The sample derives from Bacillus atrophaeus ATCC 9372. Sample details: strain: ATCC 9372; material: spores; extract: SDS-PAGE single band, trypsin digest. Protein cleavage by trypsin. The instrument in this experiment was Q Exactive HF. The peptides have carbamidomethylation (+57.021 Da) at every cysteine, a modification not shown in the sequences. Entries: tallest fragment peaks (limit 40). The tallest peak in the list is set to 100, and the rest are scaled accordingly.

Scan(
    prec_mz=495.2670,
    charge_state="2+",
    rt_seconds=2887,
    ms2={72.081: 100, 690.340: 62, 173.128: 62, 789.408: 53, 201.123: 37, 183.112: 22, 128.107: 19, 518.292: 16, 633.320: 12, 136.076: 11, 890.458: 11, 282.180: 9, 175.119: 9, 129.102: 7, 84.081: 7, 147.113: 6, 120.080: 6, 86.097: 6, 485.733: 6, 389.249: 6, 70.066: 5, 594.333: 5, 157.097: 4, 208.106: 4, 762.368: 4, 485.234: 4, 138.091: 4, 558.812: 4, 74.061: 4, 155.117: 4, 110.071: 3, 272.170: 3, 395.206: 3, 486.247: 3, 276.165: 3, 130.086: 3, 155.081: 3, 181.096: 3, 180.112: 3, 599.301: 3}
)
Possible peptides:
* VTVGDEITR 99%
PTMs: none
Chemical formula: C41H72N12O16
Theoretical neutral mass: 988.5189 Da
Mass error: +0.5 ppm
Cleavages seen: 8 of 8
Protein match: DNA-directed RNA polymerase subunit beta' (rpoC, A0ABM5M3F4)
Location: 1012-1020
Taxon: Bacillus atrophaeus
Precursor neutral mass: 988.519 Da
Order taken from the database: none
Ion assignments: V immonium = 72.081, T immonium = 74.061, L/I immonium = 86.097, int VG-CO = 129.102, int VG = 157.097, a2 = 173.128, y1 = 175.119, b2-H2O = 183.112, b2 = 201.123, y2 = 276.165, b3-H2O = 282.180, y3 = 389.249, y7^2+ = 395.206, y4 = 518.292, y5 = 633.320, y6 = 690.340, y7 = 789.408, y8 = 890.458